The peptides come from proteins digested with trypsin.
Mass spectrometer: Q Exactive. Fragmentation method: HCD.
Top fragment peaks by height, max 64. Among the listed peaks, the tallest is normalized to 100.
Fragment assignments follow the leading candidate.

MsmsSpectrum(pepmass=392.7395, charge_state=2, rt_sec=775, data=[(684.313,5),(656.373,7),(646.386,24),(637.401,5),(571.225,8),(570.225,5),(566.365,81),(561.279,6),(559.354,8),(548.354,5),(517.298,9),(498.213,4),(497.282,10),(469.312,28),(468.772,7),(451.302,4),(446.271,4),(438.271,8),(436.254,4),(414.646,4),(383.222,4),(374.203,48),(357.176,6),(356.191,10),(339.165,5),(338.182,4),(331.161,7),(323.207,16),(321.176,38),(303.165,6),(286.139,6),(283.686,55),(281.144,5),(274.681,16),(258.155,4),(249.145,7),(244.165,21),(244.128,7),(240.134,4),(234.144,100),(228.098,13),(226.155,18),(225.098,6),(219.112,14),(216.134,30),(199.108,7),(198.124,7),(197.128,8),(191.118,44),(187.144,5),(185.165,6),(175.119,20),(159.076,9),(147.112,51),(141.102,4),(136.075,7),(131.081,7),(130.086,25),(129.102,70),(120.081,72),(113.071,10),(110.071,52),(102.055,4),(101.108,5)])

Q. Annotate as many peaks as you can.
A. y(1) +K (147.112) | y(2) +P (244.165) | y(4) +PK (469.312) | y(5) +P (566.365) | y(5)^2+ (283.686) | y(6) +A (637.401) | b(2) +FA (219.112) | y(1)-H2O (129.102) | y(1)-NH3 (130.086) | y(2)-H2O (226.155) | y(4)-H2O (451.302) | a(2) (191.118) | internal PPK (323.207) | imm K (101.108) | imm F (120.081)

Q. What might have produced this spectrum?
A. FAPPKPK
Chance of being right: 99%

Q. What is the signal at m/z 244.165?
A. That's y(2) at m/z 244.165, in other words the last 2 residues (PK), charge 1+.